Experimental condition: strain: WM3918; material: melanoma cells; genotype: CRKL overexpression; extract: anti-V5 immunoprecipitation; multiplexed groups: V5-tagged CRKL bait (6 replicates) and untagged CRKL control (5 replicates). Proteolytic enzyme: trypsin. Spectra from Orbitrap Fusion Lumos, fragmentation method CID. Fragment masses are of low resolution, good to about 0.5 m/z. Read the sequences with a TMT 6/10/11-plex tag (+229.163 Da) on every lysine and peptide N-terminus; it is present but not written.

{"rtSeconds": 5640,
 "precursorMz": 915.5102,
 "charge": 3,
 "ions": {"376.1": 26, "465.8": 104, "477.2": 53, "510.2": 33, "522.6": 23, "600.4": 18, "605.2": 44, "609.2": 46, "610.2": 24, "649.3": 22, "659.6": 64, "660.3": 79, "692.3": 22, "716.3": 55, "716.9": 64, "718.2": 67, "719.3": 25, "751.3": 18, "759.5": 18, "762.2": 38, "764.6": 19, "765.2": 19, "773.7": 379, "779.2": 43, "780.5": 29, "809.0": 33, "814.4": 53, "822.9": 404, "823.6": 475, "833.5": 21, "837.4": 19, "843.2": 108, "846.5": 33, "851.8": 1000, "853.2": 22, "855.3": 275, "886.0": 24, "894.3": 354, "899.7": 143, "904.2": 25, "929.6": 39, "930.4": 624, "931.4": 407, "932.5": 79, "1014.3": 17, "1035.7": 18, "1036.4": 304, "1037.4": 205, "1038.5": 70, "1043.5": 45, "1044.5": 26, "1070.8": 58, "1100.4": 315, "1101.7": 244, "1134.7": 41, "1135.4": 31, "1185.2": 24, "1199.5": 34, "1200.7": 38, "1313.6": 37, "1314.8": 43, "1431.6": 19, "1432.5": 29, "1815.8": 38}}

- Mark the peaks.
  {"376.1": "y1+", "465.8": "y6++", "477.2": "y2+", "605.2": "y3+", "659.6": "b10++", "692.3": "b4+", "716.3": "b11++", "718.2": "y4+", "719.3": "y4+ 13C", "773.7": "b12++", "822.9": "b13++", "833.5": "y5+", "843.2": "b14-NH3++", "851.8": "b14++", "855.3": "y14++", "899.7": "b15-NH3++", "930.4": "y6+", "931.4": "y6+ 13C", "1036.4": "b7+", "1037.4": "b7+ 13C", "1043.5": "y7+", "1044.5": "y7+ 13C", "1100.4": "y8+", "1134.7": "b19++", "1185.2": "b20++", "1199.5": "y9+", "1313.6": "y10+", "1431.6": "b11+"}

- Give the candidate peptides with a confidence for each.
  PHLDNMVPNALNVGLPDLQTK
Confidence: 99%

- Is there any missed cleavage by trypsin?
  None were missed.

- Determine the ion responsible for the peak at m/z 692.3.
  m/z 692.3, ion b4+, the first 4 residues (PHLD), charge 1+.

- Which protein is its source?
  Trinucleotide repeat-containing gene 6B protein (TNRC6B, Q9UPQ9), residues 1345 to 1365.

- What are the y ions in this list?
  y1, y2, y3, y4, y5, y6, y7, y8, y9, y10 and y14.